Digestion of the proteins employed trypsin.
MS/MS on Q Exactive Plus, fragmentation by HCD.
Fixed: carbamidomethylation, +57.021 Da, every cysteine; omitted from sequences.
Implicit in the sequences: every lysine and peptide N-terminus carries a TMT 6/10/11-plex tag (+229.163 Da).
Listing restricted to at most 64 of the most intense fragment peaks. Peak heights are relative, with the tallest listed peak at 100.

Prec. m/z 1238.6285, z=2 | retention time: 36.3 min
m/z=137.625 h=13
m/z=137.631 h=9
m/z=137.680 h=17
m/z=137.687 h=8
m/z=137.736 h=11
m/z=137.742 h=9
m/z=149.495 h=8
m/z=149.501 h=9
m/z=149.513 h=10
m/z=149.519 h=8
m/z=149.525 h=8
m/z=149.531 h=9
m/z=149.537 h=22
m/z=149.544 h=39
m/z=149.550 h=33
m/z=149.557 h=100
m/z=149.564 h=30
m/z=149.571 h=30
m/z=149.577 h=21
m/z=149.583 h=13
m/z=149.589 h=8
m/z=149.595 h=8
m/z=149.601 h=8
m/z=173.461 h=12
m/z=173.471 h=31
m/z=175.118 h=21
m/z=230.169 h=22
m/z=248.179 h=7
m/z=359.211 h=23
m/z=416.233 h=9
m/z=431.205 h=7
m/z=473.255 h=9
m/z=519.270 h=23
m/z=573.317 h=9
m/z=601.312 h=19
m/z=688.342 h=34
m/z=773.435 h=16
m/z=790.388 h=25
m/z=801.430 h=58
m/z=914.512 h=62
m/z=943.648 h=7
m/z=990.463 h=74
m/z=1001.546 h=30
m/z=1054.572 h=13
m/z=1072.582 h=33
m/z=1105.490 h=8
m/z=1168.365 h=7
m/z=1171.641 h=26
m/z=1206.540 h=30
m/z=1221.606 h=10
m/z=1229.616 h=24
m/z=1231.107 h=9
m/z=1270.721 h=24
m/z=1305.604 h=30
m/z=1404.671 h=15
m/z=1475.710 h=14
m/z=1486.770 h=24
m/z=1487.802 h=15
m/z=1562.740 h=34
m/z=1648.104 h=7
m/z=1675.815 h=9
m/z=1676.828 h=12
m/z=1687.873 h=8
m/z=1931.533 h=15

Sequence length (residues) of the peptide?
It has 22 residues.

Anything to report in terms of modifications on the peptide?
No.

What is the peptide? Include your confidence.
EGGQSLISAVVTDAEAAEACLR
Estimated probability: 0.99

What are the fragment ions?
y1	175.118
cleaved tag	230.169
b1	359.211
b2	416.233
y3-NH3	431.205
b3	473.255
y4	519.270
a4	573.317
b4	601.312
b5	688.342
a6	773.435
y7	790.388
b6	801.430
b7	914.512
y9	990.463
b8	1001.546
b9-H2O	1054.572
b9	1072.582
y10	1105.490
b10	1171.641
y11	1206.540
precursor-H2O++	1229.616
b11	1270.721
y12	1305.604
y13	1404.671
y14	1475.710
y15	1562.740
y16	1675.815
y16 13C	1676.828

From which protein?
L-serine ammonia-lyase (CTHT_0061490, G0SFB8, Chaetomium thermophilum), residues 225 to 246.

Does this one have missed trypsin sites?
Zero missed sites.

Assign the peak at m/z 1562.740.
The peak at m/z 1562.740 is assigned to y15, which represents the last 15 residues (SAVVTDAEAAEACLR), charge 1+.

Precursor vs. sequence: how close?
The mass error is -2.2 ppm, as the calculated m/z is 1238.6312.